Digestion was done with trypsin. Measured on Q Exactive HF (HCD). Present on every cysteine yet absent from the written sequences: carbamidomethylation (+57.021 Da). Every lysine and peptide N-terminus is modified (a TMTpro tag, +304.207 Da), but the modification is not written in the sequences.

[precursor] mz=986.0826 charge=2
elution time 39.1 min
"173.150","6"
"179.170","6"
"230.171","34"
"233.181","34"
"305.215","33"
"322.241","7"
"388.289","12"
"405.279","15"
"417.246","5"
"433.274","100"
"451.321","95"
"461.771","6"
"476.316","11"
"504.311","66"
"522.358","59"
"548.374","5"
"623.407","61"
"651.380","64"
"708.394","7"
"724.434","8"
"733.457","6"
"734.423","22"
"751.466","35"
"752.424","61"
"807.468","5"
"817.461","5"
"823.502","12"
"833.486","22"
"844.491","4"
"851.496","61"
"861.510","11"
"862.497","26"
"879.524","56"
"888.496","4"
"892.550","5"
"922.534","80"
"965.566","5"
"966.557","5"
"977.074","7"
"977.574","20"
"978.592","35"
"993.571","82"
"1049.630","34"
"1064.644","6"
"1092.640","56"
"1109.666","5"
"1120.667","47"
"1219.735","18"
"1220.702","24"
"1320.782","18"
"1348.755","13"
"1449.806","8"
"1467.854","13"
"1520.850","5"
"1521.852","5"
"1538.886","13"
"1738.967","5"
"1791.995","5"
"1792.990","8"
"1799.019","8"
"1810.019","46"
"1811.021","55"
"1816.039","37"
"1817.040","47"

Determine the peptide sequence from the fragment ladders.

In neutral form, the 2+ precursor at m/z 986.0826 has a mass of 1970.151 Da.

y series from the C-terminal end, starting value H2O + H+ (19.018):
y1 451.321: +432.303 = K(+304.21)
y2 522.358: +71.037 = A
y3 623.407: +101.049 = T
y4 751.466: +128.059 = Q
y5 879.524: +128.058 = Q
y6 978.592: +99.068 = V
y7 1049.630: +71.038 = A
y8 1120.667: +71.037 = A
y9 1219.735: +99.068 = V
y10 1320.782: +101.047 = T
y11 1467.854: +147.072 = F
y12 1538.886: +71.032 = A
What is left from the last y ion to MH+: 432.27 = Q with the terminal +304.21

b series read N-terminus first; origin at a proton (1.007):
b1 433.274: +432.267 = Q with the terminal +304.21
b2 504.311: +71.037 = A
b3 651.380: +147.069 = F
b4 752.424: +101.044 = T
b5 851.496: +99.072 = V
b6 922.534: +71.038 = A
b7 993.571: +71.037 = A
b8 1092.640: +99.069 = V
b9 1220.702: +128.062 = Q
b10 1348.755: +128.053 = Q
b11 1449.806: +101.051 = T
b12 1520.850: +71.044 = A
End of the b ladder to MH+ - H2O: 432.30 = K(+304.21)

The matched sequence, QAFTVAAVQQTAK, has a theoretical mass of 1970.145 Da.

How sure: 99%
Matched peaks:
* 451.321 = y1
* 522.358 = y2
* 623.407 = y3
* 751.466 = y4
* 879.524 = y5
* 978.592 = y6
* 1049.630 = y7
* 1120.667 = y8
* 1219.735 = y9
* 1320.782 = y10
* 1467.854 = y11
* 734.423 = y11^2
* 1538.886 = y12
* 433.274 = b1
* 504.311 = b2
* 651.380 = b3
* 752.424 = b4
* 851.496 = b5
* 922.534 = b6
* 993.571 = b7
* 1092.640 = b8
* 1220.702 = b9
* 1348.755 = b10
* 1449.806 = b11
* 1520.850 = b12
* 733.457 = y4-H2O
* 861.510 = y5-H2O
* 862.497 = y5-NH3
* 1521.852 = y12-NH3
* 833.486 = b5-H2O
* 405.279 = a1
* 476.316 = a2
* 724.434 = a4
* 823.502 = a5
* 1064.644 = a8
* 977.074 = precursor-H2O^2
* 977.574 = precursor-NH3^2
* 305.215 = tag ion